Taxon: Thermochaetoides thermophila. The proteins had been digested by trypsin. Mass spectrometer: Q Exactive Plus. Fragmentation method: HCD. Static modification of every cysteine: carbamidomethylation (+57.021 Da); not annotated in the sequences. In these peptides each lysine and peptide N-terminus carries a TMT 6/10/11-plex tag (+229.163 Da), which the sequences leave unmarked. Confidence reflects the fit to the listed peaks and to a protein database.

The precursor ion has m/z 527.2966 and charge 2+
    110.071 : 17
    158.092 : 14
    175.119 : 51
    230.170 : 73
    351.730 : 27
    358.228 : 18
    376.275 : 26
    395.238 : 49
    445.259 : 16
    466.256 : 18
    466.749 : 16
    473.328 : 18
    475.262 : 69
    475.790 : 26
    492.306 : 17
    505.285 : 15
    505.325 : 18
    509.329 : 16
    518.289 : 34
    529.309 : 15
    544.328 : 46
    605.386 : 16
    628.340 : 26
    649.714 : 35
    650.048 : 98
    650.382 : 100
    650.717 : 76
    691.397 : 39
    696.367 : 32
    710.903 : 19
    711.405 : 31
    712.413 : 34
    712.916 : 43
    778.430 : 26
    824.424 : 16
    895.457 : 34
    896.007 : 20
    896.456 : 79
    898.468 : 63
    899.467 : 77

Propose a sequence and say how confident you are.
QSVFSTR
Probability: 99%

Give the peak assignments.
175.12 y1, 696.37 y6, 358.23 b1, 445.26 b2, 544.33 b3, 691.40 b4, 778.43 b5, 158.09 y1-NH3, 518.29 precursor-H2O++, 230.17 whole tag

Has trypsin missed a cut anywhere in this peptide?
No missed sites.

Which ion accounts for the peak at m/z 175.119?
The signal at m/z 175.119 is annotated y1: the last residue (R), charge 1+.

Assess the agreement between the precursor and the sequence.
The calculated m/z is 527.2982, so the error is -2.9 ppm.